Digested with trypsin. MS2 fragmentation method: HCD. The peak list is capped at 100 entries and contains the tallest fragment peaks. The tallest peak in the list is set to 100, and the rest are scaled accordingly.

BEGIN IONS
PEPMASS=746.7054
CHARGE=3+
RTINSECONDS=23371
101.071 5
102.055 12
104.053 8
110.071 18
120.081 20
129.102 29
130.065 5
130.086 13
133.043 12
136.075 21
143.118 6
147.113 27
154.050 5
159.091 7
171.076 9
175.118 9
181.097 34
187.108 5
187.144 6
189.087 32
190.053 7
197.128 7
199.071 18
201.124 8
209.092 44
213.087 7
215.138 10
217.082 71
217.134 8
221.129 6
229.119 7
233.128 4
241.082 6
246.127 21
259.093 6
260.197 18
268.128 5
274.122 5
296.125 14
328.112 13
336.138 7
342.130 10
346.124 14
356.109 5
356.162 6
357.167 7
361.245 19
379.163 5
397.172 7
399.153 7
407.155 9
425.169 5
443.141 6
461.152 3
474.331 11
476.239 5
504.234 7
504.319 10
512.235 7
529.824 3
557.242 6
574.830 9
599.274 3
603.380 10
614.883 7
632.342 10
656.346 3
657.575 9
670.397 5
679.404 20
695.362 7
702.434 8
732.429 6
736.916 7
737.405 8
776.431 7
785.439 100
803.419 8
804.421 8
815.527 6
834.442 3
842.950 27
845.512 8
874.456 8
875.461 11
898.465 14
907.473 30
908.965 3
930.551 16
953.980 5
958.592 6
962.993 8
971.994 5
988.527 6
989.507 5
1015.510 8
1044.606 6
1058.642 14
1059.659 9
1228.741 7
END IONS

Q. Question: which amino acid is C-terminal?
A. K, lysine.

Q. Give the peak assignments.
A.
y1 +K 147.113
y2 +L 260.197
y3 +T 361.245
y4 +I 474.331
y5 +E 603.380
y6 +V 702.434
y7 +L 815.527
y8 +D 930.551
y9 +K 1058.642
y9++ 529.824
y11 +GI 1228.741
y11++ 614.883
y12++ +E 679.404
y13++ +D 736.916
y14++ +P 785.439
y15++ +D 842.950
y16++ +E 907.473
y17++ +E 971.994
y18++ +S 1015.510
b2 +(pyro)-QP 209.092
b3 +S 296.125
b4 +E 425.169
y1-H2O 129.102
y1-NH3 130.086
y12-H2O++ 670.397
y14-H2O++ 776.431
y15-NH3++ 834.442
y16-H2O++ 898.465
y17-H2O++ 962.993
b4-H2O 407.155
a2 181.097
a3 268.128
a4 397.172
int IT-CO 187.144
int SE-CO 189.087
int IT-H2O 197.128
int SE-H2O 199.071
int DL-CO 201.124
int DP 213.087
int IT 215.138
int SE 217.082
int DL 229.119
int EE-H2O 241.082
int EE 259.093
int DPD 328.112
int EDP 342.130
int SEE 346.124
int PDEG 399.153
int SEED 461.152
int PDEGI 512.235
immonium Q 101.071
immonium E 102.055

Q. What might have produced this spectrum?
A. (pyro)-QPSEEDPDEGIKDLVEITLK
ID confidence: almost certain

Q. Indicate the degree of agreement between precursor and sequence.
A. The m/z calculates to 746.7056, so the error is -0.3 ppm.

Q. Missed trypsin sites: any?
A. 1; cleavage was missed after K12.

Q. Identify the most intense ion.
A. Ion y14++ is the peak at m/z 785.439: the last 14 residues (PDEGIKDLVEITLK), charge 2+.